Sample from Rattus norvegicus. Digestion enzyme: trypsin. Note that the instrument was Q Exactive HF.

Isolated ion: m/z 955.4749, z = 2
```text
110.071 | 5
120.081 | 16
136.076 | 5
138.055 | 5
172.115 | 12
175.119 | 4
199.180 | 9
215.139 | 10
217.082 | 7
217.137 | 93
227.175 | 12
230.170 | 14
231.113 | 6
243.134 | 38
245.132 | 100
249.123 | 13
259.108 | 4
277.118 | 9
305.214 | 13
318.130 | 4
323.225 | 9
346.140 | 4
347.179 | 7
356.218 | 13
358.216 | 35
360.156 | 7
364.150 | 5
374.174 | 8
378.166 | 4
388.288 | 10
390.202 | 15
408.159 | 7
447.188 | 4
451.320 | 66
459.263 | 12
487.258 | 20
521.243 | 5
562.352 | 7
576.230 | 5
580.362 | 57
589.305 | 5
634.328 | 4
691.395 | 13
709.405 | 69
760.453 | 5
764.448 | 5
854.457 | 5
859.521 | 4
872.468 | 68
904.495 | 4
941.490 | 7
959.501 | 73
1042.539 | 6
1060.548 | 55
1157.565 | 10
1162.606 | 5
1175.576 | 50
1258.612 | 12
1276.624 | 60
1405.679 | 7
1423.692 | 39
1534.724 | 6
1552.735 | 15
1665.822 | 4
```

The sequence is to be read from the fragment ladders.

The precursor's neutral mass is 1908.935 Da, given m/z 955.4749 and charge 2+.

From a start of water plus a proton (19.018), the y ions read from the C-terminal end:
y1 451.320: +432.302 = K(+304.21)
y2 580.362: +129.042 = E
y3 709.405: +129.043 = E
y4 872.468: +163.063 = Y
y5 959.501: +87.033 = S
y6 1060.548: +101.047 = T
y7 1175.576: +115.028 = D
y8 1276.624: +101.048 = T
y9 1423.692: +147.068 = F
y10 1552.735: +129.043 = E
y11 1665.822: +113.087 = L/I
Between the last y ion and the whole peptide (MH+): 244.12 = perhaps F + P, or L/I + M (order unknown)

The b ladder begins at 1.007 (a proton) and is read from the N-terminus:
b2 245.132: +244.125 = perhaps F + P, or L/I + M (order unknown)
b3 358.216: +113.084 = L/I
b4 487.258: +129.042 = E
b5 634.328: +147.070 = F

So far the sequence reads (244.125 Da)LEFTDTSYEEK[+304.2071], with masses in place of the unread parts. L stands for leucine or isoleucine, which have the same mass.

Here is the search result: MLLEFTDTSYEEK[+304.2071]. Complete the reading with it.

- ML: calculated 244.125, observed 244.125
Peptide mass: 1908.935 Da (calculated).

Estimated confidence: almost certain
Labelled peaks: y1 (451.320) | y2 (580.362) | y3 (709.405) | y4 (872.468) | y5 (959.501) | y6 (1060.548) | y7 (1175.576) | y8 (1276.624) | y9 (1423.692) | y10 (1552.735) | y11 (1665.822) | b2 (245.132) | b3 (358.216) | b4 (487.258) | b5 (634.328) | y2-H2O (562.352) | y3-H2O (691.395) | y4-H2O (854.457) | y5-H2O (941.490) | y6-H2O (1042.539) | y7-H2O (1157.565) | y8-H2O (1258.612) | y9-H2O (1405.679) | y10-H2O (1534.724) | a2 (217.137) | a4 (459.263) | LL-CO internal (199.180) | LE-CO internal (215.139) | TD internal (217.082) | LL internal (227.175) | FT-H2O internal (231.113) | LE internal (243.134) | FT internal (249.123) | EF-H2O internal (259.108) | EF internal (277.118) | TDT internal (318.130) | FTD-H2O internal (346.140) | LLE internal (356.218) | EFT-H2O internal (360.156) | FTD internal (364.150) | EFT internal (378.166) | LEF internal (390.202) | immonium F (120.081) | immonium Y (136.076) | tag ion (305.214)